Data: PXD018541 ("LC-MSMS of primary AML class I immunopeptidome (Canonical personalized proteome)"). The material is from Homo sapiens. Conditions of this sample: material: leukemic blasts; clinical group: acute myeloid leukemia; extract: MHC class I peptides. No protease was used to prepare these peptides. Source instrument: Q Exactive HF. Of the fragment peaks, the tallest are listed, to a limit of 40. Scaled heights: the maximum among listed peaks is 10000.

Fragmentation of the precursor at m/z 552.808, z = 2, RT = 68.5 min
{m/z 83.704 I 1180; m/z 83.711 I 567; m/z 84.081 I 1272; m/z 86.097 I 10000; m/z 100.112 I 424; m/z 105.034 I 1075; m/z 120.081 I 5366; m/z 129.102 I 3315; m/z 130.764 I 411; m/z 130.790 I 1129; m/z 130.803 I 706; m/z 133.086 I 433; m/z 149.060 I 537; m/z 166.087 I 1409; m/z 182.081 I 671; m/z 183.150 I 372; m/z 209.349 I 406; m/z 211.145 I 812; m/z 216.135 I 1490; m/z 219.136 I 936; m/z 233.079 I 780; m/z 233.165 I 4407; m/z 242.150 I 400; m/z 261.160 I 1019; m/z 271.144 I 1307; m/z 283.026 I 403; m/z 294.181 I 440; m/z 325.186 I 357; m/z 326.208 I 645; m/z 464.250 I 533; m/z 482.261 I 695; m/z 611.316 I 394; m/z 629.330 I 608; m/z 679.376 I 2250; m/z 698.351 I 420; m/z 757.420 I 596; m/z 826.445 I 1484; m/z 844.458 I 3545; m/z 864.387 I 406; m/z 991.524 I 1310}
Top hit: IFSKFTSKF
Posterior probability: 99%
PTMs: none
Elemental formula: C55H81N11O13
Monoisotopic mass: 1103.6015 Da
Matched intensity: 63%
Backbone bonds with an ion: 7 of 8
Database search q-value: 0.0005
Protein match: Serine/threonine-protein kinase MARK2 (MARK2, Q7KZI7)
Explained peaks: 84.08 is imm(K-NH3), 86.10 is imm(L/I), 120.08 is imm(F), 166.09 is y1+, 216.14 is internal-SK, 233.17 is a2+, 261.16 is b2+, 294.18 is y2+, 464.25 is y4-H2O+, 482.26 is y4+, 611.32 is y5-H2O+, 629.33 is y5+, 757.42 is y6+, 826.45 is y7-H2O+, 844.46 is y7+, 991.52 is y8+